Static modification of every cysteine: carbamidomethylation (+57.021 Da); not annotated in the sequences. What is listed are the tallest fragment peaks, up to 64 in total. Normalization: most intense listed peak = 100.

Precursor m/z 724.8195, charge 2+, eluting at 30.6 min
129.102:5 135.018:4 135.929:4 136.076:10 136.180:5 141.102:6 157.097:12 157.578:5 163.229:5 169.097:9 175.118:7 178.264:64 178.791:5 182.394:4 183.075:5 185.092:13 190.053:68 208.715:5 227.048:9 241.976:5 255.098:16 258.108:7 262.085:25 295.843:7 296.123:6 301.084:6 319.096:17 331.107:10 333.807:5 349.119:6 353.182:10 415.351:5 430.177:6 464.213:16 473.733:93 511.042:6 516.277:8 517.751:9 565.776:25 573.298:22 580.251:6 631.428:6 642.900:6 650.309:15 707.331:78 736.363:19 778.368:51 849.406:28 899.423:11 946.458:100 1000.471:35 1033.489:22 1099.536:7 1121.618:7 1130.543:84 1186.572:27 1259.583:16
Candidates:
* (ac)-M(ox)EPSPAAGGSETTR: near certain
Mods: acetylation on the N-terminus and oxidation on M1
Molecular formula: C57H93N17O25S
Calculated mass: 1447.6249 Da
Precursor error: -0.3 ppm
Share of listed intensity explained: 63%
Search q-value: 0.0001
Protein match: Probable proton-coupled zinc antiporter SLC30A3 (SLC30A3, A0A2I3N9Q5)
Protein positions: 1-14
Precursor neutral mass: 1447.624 Da
Fragment matches: 141.102 = internal-PA-CO | 157.097 = internal-PS-CO | 169.097 = internal-PA | 175.118 = y1 | 185.092 = internal-PS | 190.053 = b1 | 255.098 = b2-CH4SO | 301.084 = b2-H2O | 319.096 = b2 | 353.182 = internal-PSPA | 473.733 = y10++ | 565.776 = y12++ | 650.309 = y6 | 707.331 = y7 | 778.368 = y8 | 849.406 = y9 | 946.458 = y10 | 1033.489 = y11 | 1130.543 = y12 | 1259.583 = y13

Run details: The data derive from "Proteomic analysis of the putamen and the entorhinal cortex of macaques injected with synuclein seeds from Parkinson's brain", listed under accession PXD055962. Baboons were injected in the striatum with small or large alpha-synuclein proteopathic seeds purified from Parkinson's disease brains to study prion-like spreading in primates. Proteomics of the putamen (local) and entorhinal cortex (distant) was performed to assess temporal and spatial responses to seed injection. The sample was digested using trypsin. Spectra from Orbitrap Fusion Lumos, fragmentation method HCD.